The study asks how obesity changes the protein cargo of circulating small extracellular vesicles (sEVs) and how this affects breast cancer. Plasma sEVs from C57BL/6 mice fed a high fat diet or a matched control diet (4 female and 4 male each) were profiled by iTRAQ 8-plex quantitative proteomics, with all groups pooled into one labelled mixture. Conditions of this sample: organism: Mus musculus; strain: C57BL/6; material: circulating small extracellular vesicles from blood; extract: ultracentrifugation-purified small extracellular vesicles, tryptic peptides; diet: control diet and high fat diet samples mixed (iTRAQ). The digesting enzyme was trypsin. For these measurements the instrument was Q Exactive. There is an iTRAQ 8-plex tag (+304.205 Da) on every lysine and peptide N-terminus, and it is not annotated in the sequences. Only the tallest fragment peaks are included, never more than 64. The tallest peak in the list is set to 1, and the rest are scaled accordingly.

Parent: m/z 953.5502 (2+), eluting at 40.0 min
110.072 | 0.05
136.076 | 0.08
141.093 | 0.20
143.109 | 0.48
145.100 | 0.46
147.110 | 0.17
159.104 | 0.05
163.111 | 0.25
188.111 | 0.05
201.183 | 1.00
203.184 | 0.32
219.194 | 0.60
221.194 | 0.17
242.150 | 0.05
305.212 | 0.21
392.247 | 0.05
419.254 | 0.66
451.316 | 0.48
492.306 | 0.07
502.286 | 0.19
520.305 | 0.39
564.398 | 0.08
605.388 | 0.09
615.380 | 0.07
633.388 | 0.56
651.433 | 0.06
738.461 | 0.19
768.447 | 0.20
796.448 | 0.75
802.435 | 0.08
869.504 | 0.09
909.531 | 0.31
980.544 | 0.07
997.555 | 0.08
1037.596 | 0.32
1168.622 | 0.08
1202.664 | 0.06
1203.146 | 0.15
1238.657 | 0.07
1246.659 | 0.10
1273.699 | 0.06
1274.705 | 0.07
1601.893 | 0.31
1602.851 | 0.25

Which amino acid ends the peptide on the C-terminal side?
K, lysine.

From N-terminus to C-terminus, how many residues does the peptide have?
Residue count: 11.

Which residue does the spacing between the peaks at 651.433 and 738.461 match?
The step is 87.028; serine (S) has residue mass 87.032 and matches it.

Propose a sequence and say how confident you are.
NTLYLQMSSLK
Confidence: secure

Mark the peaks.
136.076 is imm. Y | 242.150 is internal-LQ | 305.212 is tag ion | 419.254 is b1 | 451.316 is y1 | 492.306 is a2 | 502.286 is b2-H2O | 520.305 is b2 | 564.398 is y2 | 605.388 is a3 | 615.380 is b3-H2O | 633.388 is b3 | 651.433 is y3 | 738.461 is y4 | 796.448 is b4 | 869.504 is y5 | 909.531 is b5 | 980.544 is y6-NH3 | 997.555 is y6 | 1037.596 is b6 | 1168.622 is b7 | 1238.657 is b8-NH3 | 1273.699 is y8 | 1274.705 is y8 isotope

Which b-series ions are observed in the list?
b1, b2, b3, b4, b5, b6 and b7.

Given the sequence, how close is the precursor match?
We calculate m/z 953.5500, so the error is +0.2 ppm.

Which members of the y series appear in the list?
y1, y2, y3, y4, y5, y6 and y8.

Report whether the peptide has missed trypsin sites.
No site was missed.